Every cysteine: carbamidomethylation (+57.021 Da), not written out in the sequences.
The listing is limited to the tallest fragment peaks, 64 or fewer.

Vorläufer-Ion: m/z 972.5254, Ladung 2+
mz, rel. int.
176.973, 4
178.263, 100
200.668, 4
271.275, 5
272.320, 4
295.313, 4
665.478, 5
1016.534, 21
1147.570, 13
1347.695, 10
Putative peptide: LAADLLSLMPSLTSGEVAR
How sure: 0.60
Other contenders: another sequence or form (0.40)
Observed mass: 1943.036 Da
Fragment annotation:
| m/z | ion |
|---|---|
| 1016.534 | y10 |
| 1147.570 | y11 |
| 1347.695 | y13 |

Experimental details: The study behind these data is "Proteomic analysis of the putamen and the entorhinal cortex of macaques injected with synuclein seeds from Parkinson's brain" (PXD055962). Sample details: organism: Papio (baboon). Digestion of the proteins employed trypsin. Instrument = Orbitrap Fusion Lumos; fragmentation = HCD.